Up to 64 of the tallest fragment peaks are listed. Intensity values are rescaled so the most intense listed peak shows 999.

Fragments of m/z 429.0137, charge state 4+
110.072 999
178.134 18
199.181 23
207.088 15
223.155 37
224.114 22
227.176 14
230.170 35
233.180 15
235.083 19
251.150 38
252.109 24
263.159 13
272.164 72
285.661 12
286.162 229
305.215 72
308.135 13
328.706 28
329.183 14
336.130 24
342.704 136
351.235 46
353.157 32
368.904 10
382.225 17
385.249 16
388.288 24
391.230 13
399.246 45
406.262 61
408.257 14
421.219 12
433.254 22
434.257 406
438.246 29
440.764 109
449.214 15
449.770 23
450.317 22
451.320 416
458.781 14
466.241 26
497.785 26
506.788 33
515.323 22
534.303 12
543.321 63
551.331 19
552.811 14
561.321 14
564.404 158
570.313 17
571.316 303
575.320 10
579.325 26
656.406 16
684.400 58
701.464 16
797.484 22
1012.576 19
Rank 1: [TMTpro]-EHLLTNHLK[TMTpro]
Chance of being right: 0.99
Formula: C65[13C]14H131N17[15N]4O20
Error: +1.5 ppm
Bonds covered: 8 of 8
Source protein: RNA-binding protein RO60 (RO60, P10155)
Residues: 256-264
Taxon: Homo sapiens
Measured neutral mass: 1712.026 Da
Identified fragments: 110.072 is imm(H), 451.320 is y1, 434.257 is b1, 571.316 is b2, 286.162 is b2++, 564.404 is y2, 342.704 is b3++, 440.764 is b5-H2O++, 305.215 is whole tag, 543.321 is a2, 406.262 is a1, 684.400 is b3, 351.235 is y3++, 399.246 is b4++, 251.150 is internal-HL, 223.155 is internal-HL-CO, 506.788 is b6++, 353.157 is internal-TNH, 466.241 is internal-LTNH, 497.785 is b6-H2O++, 252.109 is internal-NH, 449.770 is b5++, 199.181 is internal-LL-CO, 515.323 is y6++, 797.484 is b4, 224.114 is internal-NH-CO, 1012.576 is b6, 701.464 is y3, 656.406 is a3, 227.176 is internal-LL, 408.257 is y4++, 458.781 is y5++, 329.183 is internal-LTN, 575.320 is b7++

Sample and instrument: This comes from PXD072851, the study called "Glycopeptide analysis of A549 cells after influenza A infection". The sample: organism: Homo sapiens; influenza A virus; strain: A549; material: cells; fraction: F13. The digestion used trypsin. Fragmentation used: HCD.